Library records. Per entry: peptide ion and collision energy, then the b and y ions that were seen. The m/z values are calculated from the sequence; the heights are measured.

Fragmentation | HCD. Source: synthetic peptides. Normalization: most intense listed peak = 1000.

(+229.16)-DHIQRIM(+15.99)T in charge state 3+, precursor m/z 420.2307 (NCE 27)
120.07 [70] = y1 | 241.63 [260] = b2++ |
267.10 [50] = y2 | 298.17 [50] = b3++ |
345.20 [220] = b1 | 389.22 [50] = y6++ |
440.25 [180] = b5++ | 482.26 [1000] = b2 |
496.80 [90] = b6++ | 536.29 [120] = y4 |
570.31 [70] = b7++ | 664.34 [410] = y5 |
777.43 [70] = y6

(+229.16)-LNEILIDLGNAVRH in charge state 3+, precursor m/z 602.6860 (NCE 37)
156.08 [120] = y1 | 298.67 [30] = y5++ |
312.18 [80] = y2 | 327.18 [40] = y6++ |
343.25 [50] = b1 | 383.72 [80] = y7++ |
411.25 [100] = y3 | 441.23 [50] = y8++ |
457.30 [100] = b2 | 482.28 [100] = y4 |
497.78 [30] = y9++ | 586.34 [1000] = b3 |
596.33 [170] = y5 | 653.35 [640] = y6 |
699.42 [920] = b4 | 766.43 [270] = y7 |
812.51 [660] = b5 | 825.99 [40] = b13++ |
881.46 [420] = y8 | 925.59 [50] = b6 |
994.54 [150] = y9 | 1040.62 [220] = b7 |
1107.63 [50] = y10

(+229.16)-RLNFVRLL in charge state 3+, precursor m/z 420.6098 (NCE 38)
132.10 [545] = y1 | 193.64 [409] = b1++ |
245.19 [136] = y2 | 250.68 [136] = y4++ |
307.20 [364] = b3++ | 380.74 [773] = b4++ |
381.24 [364] = y6++ | 401.29 [1000] = y3 |
430.27 [864] = b5++ | 500.36 [773] = y4 |
647.42 [500] = y5 | 761.47 [636] = y6 |
874.55 [227] = y7

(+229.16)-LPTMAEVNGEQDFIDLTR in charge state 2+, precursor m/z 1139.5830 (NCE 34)
175.12 [130] = y1 | 276.17 [30] = y2 |
343.25 [1000] = b1 | 389.25 [430] = y3 |
440.31 [30] = b2 | 504.28 [70] = y4 |
541.35 [80] = b3 | 617.36 [30] = y5 |
672.40 [120] = b4 | 743.43 [80] = b5 |
764.43 [360] = y6 | 872.47 [170] = b6 |
879.46 [50] = y7 | 968.46 [70] = y17++ |
971.54 [110] = b7 | 1007.52 [70] = y8 |
1085.59 [80] = b8 | 1136.56 [30] = y9 |
1193.58 [90] = y10 | 1271.65 [60] = b10 |
1307.62 [130] = y11 | 1399.71 [20] = b11 |
1406.69 [120] = y12 | 1514.74 [80] = b12 |
1535.73 [60] = y13 | 1606.77 [60] = y14 |
1661.80 [20] = b13 | 1737.81 [30] = y15 |
1889.92 [20] = b15 | 1935.91 [150] = y17